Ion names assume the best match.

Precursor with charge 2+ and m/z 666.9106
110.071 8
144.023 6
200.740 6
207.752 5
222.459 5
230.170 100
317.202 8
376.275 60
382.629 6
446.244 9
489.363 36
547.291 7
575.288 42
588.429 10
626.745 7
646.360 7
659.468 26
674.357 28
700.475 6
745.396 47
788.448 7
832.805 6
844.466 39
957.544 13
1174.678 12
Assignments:
376.28	y1
489.36	y2
588.43	y3
659.47	y4
317.20	b1
446.24	b2
575.29	b3
674.36	b4
745.40	b5
844.47	b6
957.54	b7
547.29	a3
646.36	a4
230.17	whole tag
Candidates, best first:
1) [+229.1629]-SEEVAVLK[+229.1629] | 99%
Modified residues: a TMT 6/10/11-plex tag on the N-terminus and a TMT 6/10/11-plex tag on K8
Formula: C54[13C]8H107N11[15N]2O18
Theoretical neutral mass: 1331.8066 Da
Error: +0.0 ppm
Matched intensity: 85%
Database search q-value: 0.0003
From protein: Cyclin-H (CCNH, P51946)
Location: 267-274
Order not shown by the fragments: none

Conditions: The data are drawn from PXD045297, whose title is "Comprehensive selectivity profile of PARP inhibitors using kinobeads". The sample was obtained from Homo sapiens. The sample: material: lysate mix of HEK293, K-562, HepG2 cells and placenta; method: kinobeads pull-down, TMT labelled. Protease: trypsin.